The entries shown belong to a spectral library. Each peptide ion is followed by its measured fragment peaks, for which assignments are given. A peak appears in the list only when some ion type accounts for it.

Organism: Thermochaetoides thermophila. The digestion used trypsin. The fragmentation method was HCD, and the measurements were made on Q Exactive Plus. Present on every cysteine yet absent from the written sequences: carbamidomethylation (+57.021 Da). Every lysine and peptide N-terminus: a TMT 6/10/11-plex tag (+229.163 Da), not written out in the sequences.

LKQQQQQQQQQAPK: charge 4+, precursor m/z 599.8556
230.170	12	intact tag
237.168	16	y2^2
257.124	12	int(QQ)
343.254	2	b1
350.759	6	b2^2
376.276	24	y1
385.183	3	int(QQQ)
414.789	11	b3^2
473.329	100	y2
478.819	19	b4^2
542.848	31	b5^2
544.366	23	y3
606.878	41	b6^2
655.400	6	y4-NH3
662.395	4	b7-NH3^2
670.907	46	b7^2
672.424	12	y4
726.424	5	b8-NH3^2
734.937	33	b8^2
783.459	4	y5-NH3
790.453	5	b9-NH3^2
798.967	19	b9^2
800.481	6	y5
854.482	3	b10-NH3^2
862.997	8	b10^2
927.026	2	b11^2
Confidence in the match: firm